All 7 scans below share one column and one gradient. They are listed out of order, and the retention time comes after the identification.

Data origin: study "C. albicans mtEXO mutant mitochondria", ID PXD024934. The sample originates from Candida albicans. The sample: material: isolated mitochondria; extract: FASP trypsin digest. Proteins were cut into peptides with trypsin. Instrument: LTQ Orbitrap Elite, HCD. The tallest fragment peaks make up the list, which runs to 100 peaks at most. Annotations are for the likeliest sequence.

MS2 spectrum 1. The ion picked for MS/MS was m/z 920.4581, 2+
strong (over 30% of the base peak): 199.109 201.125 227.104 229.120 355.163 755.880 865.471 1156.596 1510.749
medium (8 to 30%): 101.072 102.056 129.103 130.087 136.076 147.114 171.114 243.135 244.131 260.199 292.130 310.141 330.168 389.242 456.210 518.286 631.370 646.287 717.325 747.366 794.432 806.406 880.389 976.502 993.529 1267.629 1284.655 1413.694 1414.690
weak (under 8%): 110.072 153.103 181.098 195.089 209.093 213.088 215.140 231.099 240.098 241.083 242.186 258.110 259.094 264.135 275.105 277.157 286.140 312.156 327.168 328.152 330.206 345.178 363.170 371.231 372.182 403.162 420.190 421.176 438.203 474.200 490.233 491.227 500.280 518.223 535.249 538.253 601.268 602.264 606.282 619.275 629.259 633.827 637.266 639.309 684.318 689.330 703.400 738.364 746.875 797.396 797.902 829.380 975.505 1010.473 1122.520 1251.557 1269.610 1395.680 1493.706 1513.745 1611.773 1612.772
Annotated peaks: 101.072 [immonium Q], 102.056 [immonium E], 129.103 [y1-18], 130.087 [y1-17], 136.076 [immonium Y], 147.114 [y1], 171.114 [int. TP-28], 181.098 [int. TP-18], 199.109 [int. TP], 201.125 [a2], 209.093 [int. PE-18], 213.088 [int. ET-18], 215.140 [int. LE-28], 227.104 [int. PE], 229.120 [b2], 231.099 [int. ET], 240.098 [int. EQ-18], 241.083 [int. EE-18], 242.186 [y2-18], 243.135 [int. LE], 258.110 [int. EQ], 259.094 [int. EE], 260.199 [y2], 264.135 [int. QY-28], 277.157 [int. YL], 292.130 [int. QY], 310.141 [int. ETP-18], 312.156 [b3-18], 328.152 [int. ETP], 330.168 [b3], 355.163 [int. PEQ], 363.170 [int. YQA], 371.231 [y3-18], 372.182 [int. LEE], 389.242 [y3], 403.162 [int. EQY-18], 420.190 [int. QYQ], 421.176 [int. EQY], 456.210 [int. TPEQ], 491.227 [int. QYQA], 518.286 [y4], 538.253 [b5-18], 631.370 [y5], 633.827 [y10-18^2+], 646.287 [int. PEQYQ], 684.318 [b6], 717.325 [int. PEQYQA], 746.875 [y12-18^2+], 747.366 [y12-17^2+], 755.880 [y12^2+], 794.432 [y6], 797.396 [y13-18^2+], 797.902 [y13-18^2+ iso1], 806.406 [y13^2+], 829.380 [b7-18], 865.471 [y7], 976.502 [y8-17], 993.529 [y8], 1156.596 [y9], 1267.629 [y10-17], 1284.655 [y10], 1395.680 [y11-18], 1413.694 [y11], 1414.690 [y11 iso1], 1510.749 [y12]
Shortlist:
  VETPEQYQAYLEELK 99%
Retention time: 109.5 min

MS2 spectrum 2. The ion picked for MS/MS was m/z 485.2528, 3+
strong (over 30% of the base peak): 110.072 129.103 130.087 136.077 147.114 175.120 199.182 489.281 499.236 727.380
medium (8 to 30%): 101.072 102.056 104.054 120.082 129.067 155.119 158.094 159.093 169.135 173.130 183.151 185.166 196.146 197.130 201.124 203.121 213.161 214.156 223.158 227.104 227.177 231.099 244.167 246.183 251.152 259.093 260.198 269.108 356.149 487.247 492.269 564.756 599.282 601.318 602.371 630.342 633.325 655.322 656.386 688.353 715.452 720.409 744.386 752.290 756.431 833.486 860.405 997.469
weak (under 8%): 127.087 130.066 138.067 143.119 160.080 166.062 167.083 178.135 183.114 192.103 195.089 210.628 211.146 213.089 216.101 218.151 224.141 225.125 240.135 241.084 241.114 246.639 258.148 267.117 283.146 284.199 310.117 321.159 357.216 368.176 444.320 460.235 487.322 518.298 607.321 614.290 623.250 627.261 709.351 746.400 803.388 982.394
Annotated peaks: 102.056 [immonium E], 104.054 [immonium M], 110.072 [immonium H], 129.103 [y1-18], 130.087 [y1-17], 147.114 [y1], 199.182 [a2], 227.177 [b2], 246.183 [y2], 310.117 [int. HGD], 356.149 [int. PEE], 357.216 [y3-18], 368.176 [int. VMH], 487.247 [y4-17], 499.236 [y9^2+], 564.756 [y10^2+], 601.318 [y5], 614.290 [y11^2+], 688.353 [y6], 727.380 [prec^2+], 803.388 [y7], 860.405 [y8], 997.469 [y9]
Shortlist:
  LLVMHGDSPEEVK 99%
Retention time: 50.4 min

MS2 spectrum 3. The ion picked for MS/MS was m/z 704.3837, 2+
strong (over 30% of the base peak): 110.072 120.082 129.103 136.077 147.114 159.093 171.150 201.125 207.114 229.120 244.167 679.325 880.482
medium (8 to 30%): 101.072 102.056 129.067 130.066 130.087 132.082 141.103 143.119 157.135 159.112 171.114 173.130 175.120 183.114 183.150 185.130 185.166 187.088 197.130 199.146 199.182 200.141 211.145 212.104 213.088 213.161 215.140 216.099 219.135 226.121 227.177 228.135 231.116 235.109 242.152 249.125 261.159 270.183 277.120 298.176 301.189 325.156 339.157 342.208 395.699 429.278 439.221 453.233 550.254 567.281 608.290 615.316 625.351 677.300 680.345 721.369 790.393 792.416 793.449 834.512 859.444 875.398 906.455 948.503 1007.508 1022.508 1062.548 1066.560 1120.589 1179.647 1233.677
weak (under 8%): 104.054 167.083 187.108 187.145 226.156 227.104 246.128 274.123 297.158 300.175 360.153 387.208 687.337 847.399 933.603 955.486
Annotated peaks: 101.072 [immonium Q], 102.056 [immonium E], 129.103 [y1-18], 130.087 [y1-17], 136.077 [immonium Y], 147.114 [y1], 159.093 [immonium W], 201.125 [a2], 229.120 [b2], 342.208 [b3], 387.208 [int. LWS], 439.221 [y3], 550.254 [y4-17], 567.281 [y4], 615.316 [b5], 793.449 [y6], 880.482 [y7], 1066.560 [y8], 1179.647 [y9]
Shortlist:
  VELWSLIQYEK 99%
Retention time: 133.0 min

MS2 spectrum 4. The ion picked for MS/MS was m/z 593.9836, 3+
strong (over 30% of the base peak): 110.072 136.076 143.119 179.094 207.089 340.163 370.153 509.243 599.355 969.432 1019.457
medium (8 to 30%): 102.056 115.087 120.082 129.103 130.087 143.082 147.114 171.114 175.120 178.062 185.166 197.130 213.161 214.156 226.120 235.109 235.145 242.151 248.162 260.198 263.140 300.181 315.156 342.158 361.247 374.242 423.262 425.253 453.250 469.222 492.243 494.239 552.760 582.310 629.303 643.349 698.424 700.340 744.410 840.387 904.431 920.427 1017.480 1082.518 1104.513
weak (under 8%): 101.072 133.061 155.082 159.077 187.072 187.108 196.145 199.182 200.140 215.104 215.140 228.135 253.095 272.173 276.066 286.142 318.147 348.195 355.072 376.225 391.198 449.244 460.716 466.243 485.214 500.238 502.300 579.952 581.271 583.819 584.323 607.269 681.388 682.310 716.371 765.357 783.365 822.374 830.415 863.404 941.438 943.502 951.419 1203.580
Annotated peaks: 101.072 [immonium Q], 102.056 [immonium E], 110.072 [immonium H], 115.087 [a2], 129.103 [y1-18], 130.087 [y1-17], 143.082 [b2], 147.114 [y1], 214.156 [a3], 242.151 [b3], 260.198 [y2], 286.142 [int. AVD], 300.181 [y5^2+], 340.163 [int. PQN], 374.242 [y3], 453.250 [int. PQNI], 466.243 [a5], 494.239 [b5], 502.300 [y4], 581.271 [b6], 599.355 [y5], 698.424 [y6], 765.357 [b8-18], 783.365 [b8], 822.374 [b9-18], 840.387 [b9], 941.438 [a10], 951.419 [b10-18], 969.432 [b10], 1082.518 [b11]
Shortlist:
  AAVDHSTTGEIVPQNIK 99%
Retention time: 50.8 min

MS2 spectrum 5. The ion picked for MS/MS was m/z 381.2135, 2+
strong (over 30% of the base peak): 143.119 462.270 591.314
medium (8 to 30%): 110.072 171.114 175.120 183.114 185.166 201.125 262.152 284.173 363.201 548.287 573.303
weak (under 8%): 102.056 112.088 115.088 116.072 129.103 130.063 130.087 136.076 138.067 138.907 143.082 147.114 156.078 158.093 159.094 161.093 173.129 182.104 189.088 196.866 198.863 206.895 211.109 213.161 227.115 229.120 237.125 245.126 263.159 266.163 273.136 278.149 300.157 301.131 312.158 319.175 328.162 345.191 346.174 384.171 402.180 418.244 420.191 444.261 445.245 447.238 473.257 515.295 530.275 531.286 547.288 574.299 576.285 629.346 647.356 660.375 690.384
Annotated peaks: 102.056 [immonium E], 112.088 [immonium R-17], 143.119 [a2], 158.093 [y1-17], 161.093 [int. TS-28], 171.114 [b2], 173.129 [int. VT-28], 175.120 [y1], 183.114 [int. VT-18], 189.088 [int. TS], 201.125 [int. VT], 211.109 [int. VE-18], 229.120 [int. VE], 245.126 [y2-17], 262.152 [y2], 300.157 [b3], 345.191 [y3-18], 346.174 [y3-17], 363.201 [y3], 444.261 [y4-18], 445.245 [y4-17], 462.270 [y4], 573.303 [y5-18], 591.314 [y5], 690.384 [y6]
Shortlist:
  AVEVTSR 99%
Retention time: 21.4 min

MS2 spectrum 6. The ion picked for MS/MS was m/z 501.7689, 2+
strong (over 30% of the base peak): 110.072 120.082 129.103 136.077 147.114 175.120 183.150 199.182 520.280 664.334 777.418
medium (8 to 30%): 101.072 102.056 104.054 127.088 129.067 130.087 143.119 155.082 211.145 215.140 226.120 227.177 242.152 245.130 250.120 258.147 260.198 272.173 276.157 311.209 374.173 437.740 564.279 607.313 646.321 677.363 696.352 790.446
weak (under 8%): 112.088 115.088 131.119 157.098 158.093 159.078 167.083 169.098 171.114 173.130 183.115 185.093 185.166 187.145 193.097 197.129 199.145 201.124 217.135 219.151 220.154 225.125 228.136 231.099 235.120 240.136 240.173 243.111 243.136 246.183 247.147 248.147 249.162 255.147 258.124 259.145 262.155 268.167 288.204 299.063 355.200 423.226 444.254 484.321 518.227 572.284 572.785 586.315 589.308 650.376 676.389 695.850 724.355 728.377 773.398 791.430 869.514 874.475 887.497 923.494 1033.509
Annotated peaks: 101.072 [a2], 102.056 [immonium E], 120.082 [immonium F], 129.067 [b2], 129.103 [y1-18], 130.087 [y1-17], 147.114 [y1], 226.120 [b3], 258.147 [y2-18], 268.167 [int. GPI], 276.157 [y2], 355.200 [int. PIGS], 374.173 [int. PFE], 423.226 [y3], 437.740 [y8^2+], 520.280 [y4], 607.313 [y5], 646.321 [y6-18], 664.334 [y6], 777.418 [y7], 874.475 [y8]
Shortlist:
  AGPIGSPFEK 99%
Retention time: 57.4 min

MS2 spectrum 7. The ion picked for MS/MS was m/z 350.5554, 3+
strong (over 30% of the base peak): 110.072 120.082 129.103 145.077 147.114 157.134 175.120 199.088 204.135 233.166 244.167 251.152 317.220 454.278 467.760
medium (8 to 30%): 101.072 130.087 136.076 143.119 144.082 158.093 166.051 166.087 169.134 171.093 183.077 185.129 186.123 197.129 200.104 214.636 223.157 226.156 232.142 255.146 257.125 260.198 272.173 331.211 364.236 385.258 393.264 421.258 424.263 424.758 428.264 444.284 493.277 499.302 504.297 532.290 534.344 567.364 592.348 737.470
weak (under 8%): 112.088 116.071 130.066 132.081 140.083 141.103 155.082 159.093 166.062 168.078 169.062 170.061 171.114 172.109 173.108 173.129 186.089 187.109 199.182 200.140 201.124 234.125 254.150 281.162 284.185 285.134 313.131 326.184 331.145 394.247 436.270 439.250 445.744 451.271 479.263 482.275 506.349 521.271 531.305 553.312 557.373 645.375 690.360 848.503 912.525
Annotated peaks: 101.072 [immonium Q], 110.072 [immonium H], 129.103 [y1-18], 130.087 [y1-17], 147.114 [y1], 157.134 [a2], 185.129 [b2], 186.123 [y2-18], 187.109 [y2-17], 204.135 [y2], 257.125 [int. AQG], 284.185 [y5^2+], 317.220 [y3], 364.236 [int. ILH], 421.258 [int. GILH], 424.758 [y8-17^2+], 436.270 [y4-18], 454.278 [y4], 567.364 [y5], 737.470 [y7], 848.503 [y8-17]
Shortlist:
  IAQGILHLGK 99%
Retention time: 58.4 min